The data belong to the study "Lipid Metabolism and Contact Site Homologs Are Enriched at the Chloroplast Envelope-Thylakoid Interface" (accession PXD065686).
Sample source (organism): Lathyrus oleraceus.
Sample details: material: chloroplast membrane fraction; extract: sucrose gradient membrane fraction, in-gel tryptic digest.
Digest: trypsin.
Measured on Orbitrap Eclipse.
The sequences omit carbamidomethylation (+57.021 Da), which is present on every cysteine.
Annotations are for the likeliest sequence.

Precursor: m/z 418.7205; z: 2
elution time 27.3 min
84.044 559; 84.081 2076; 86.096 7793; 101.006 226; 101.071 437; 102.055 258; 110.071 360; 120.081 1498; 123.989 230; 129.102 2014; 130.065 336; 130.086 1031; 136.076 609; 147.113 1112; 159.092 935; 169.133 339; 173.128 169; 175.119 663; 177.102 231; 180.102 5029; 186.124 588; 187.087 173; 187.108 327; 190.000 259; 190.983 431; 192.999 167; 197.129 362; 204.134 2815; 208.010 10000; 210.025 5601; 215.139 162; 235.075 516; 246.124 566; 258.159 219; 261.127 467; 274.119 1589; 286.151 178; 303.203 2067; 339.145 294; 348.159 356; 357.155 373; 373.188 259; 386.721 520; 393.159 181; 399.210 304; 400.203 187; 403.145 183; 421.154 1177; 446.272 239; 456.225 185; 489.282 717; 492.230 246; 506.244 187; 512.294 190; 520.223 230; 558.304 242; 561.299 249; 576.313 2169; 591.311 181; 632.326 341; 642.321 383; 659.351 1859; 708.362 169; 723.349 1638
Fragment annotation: y1 +K at 147.113; y2 +G at 204.134; y3 +V at 303.203; y4 +W at 489.282; y5 +S at 576.313; y6 +M[Oxidation] at 723.349; b2 +IM[Oxidation] at 261.127; b3 +S at 348.159; y1-H2O at 129.102; y1-NH3 at 130.086; y2-H2O at 186.124; y2-NH3 at 187.108; y5-H2O at 558.304; y6-CH4SO at 659.351; b2-CH4SO at 197.129; prec-CH4SO^2+ at 386.721; int. SWV at 373.188; int. M[Oxidation]SW-H2O at 403.145; int. M[Oxidation]SW at 421.154; int. M[Oxidation]SWV at 520.223; imm K-NH3 at 84.081; imm L/I at 86.096; imm W at 159.092
Best match: IM[Oxidation]SWVGK (99%)
Modified residues: oxidation on M2 | Formula: C38H61N9O10S | Error: +0.3 ppm | Matched intensity: 47% | Bonds covered: 6 of 6 | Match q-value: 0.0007 | Protein's organism: Pisum sativum